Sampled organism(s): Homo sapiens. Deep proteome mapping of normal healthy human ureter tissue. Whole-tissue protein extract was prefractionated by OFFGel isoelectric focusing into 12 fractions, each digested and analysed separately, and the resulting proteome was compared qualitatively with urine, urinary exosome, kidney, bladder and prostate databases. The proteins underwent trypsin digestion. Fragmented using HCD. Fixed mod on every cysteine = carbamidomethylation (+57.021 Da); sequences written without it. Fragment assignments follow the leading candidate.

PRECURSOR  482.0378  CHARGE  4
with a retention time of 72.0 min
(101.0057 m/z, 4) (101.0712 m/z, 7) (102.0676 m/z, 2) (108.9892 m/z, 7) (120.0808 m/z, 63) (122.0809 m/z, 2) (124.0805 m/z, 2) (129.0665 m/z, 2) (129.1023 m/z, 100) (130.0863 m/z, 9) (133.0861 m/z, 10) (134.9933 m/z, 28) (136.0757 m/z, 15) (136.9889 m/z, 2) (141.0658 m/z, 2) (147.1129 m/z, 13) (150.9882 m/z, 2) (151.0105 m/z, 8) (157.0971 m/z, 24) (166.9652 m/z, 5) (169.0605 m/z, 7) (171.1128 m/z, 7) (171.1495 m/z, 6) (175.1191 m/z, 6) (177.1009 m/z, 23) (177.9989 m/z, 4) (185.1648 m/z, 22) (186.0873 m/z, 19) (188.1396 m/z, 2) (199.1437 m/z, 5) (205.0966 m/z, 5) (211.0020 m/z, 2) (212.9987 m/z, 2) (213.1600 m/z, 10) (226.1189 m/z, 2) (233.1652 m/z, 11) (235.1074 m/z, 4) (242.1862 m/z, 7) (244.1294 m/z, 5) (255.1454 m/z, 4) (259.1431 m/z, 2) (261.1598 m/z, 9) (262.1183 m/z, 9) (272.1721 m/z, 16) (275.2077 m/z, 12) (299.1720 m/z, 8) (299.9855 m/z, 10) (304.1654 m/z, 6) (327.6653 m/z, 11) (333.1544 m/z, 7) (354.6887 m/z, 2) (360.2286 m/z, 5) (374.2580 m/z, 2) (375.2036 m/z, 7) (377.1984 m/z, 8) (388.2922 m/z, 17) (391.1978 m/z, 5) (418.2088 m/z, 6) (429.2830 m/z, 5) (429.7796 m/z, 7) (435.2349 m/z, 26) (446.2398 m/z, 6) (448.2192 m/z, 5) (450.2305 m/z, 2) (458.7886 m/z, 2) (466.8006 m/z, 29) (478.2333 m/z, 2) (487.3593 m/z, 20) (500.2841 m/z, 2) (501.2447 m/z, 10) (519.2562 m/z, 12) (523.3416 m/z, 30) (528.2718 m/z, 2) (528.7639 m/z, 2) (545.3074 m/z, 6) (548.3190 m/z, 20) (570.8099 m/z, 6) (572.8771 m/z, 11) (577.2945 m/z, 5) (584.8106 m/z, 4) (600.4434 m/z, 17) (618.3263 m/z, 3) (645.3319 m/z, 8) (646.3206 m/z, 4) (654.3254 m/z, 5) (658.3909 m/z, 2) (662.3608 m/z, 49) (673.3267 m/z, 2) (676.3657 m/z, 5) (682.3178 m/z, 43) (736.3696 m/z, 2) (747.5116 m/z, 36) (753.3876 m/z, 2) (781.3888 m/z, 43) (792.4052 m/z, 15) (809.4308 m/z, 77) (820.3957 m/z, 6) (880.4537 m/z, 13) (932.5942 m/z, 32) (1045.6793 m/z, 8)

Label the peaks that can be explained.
[(129.1023, "y1-H2O"), (120.0808, "imm F"), (781.3888, "b7"), (682.3178, "b6"), (747.5116, "y6"), (932.5942, "y8"), (523.3416, "y9++"), (466.8006, "y8++"), (177.1009, "a2"), (185.1648, "VL-CO internal"), (487.3593, "y4"), (186.0873, "GQ internal"), (600.4434, "y5"), (388.2922, "y3"), (136.0757, "imm Y"), (880.4537, "b8"), (147.1129, "y1"), (519.2562, "b5"), (275.2077, "y2"), (572.8771, "y10++"), (233.1652, "FL-CO internal"), (213.1600, "VL internal"), (501.2447, "b5-H2O"), (130.0863, "y1-NH3"), (261.1598, "FL internal"), (1045.6793, "y9"), (299.1720, "LGQ internal"), (242.1862, "LK internal"), (333.1544, "GQF internal"), (429.7796, "y7-NH3++"), (101.0712, "imm Q"), (171.1128, "LG internal"), (446.2398, "LGQF internal"), (171.1495, "VV-CO internal"), (360.2286, "FLV internal"), (199.1437, "VV internal"), (654.3254, "a6"), (205.0966, "b2"), (448.2192, "b4"), (391.1978, "b7++"), (244.1294, "DK internal"), (235.1074, "AY internal"), (753.3876, "a7"), (374.2580, "y6++"), (478.2333, "DKAY internal")]

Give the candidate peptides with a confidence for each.
GFDKAYVVLGQFLVLKK (0.99)